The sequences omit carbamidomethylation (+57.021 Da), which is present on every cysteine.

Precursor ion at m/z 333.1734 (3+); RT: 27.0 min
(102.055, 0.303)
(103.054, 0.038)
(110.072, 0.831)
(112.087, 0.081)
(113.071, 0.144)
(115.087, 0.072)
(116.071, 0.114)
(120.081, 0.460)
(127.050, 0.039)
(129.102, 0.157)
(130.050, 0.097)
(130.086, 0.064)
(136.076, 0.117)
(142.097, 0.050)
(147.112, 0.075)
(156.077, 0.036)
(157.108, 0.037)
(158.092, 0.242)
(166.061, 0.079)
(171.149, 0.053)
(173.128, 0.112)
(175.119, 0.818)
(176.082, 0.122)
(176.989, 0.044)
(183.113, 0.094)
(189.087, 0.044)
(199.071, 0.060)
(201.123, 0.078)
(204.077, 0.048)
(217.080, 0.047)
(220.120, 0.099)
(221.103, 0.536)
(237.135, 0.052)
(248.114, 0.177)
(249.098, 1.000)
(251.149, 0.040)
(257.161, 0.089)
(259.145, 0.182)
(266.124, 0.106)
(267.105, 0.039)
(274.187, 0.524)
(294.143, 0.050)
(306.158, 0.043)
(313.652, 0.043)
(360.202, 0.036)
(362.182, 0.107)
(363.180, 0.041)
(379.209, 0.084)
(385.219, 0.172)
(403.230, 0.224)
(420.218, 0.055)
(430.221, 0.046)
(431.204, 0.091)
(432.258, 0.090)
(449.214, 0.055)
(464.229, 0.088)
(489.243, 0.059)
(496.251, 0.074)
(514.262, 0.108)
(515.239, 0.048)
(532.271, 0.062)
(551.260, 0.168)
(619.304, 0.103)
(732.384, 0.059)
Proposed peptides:
* QHLSEEVR | very strong, 99%
Modified residues: none; Formula: C41H68N14O15; Theoretical neutral mass: 996.4989 Da; Error: -0.5 ppm; Share of listed intensity explained: 61%; Observed mass: 996.498 Da; Cleavage: one end was not made by the enzyme; Order taken from the database: Q1-H2
Fragment assignments: [(175.119, "y1"), (274.187, "y2"), (403.230, "y3"), (532.271, "y4"), (619.304, "y5"), (732.384, "y6"), (266.124, "b2"), (379.209, "b3"), (157.108, "y1-H2O"), (158.092, "y1-NH3"), (257.161, "y2-NH3"), (385.219, "y3-H2O"), (514.262, "y4-H2O"), (248.114, "b2-H2O"), (249.098, "b2-NH3"), (362.182, "b3-NH3"), (449.214, "b4-NH3"), (173.128, "int LS-CO"), (183.113, "int LS-H2O"), (189.087, "int SE-CO"), (199.071, "int SE-H2O"), (201.123, "int LS"), (217.080, "int SE"), (251.149, "int HL"), (102.055, "imm E"), (110.072, "imm H"), (112.087, "imm R-NH3")]

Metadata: Organism(s): Arabidopsis thaliana. Immunoprecipitation-mass spectrometry was used to identify proteins interacting with the receptor-like kinase FERONIA in Arabidopsis, using FER-GFP transgenic plants. A control pull-down was compared with FER-GFP pull-downs at 0 h and 6 h. The protease here was trypsin. Mass spectrometer Q Exactive Plus, fragmentation HCD.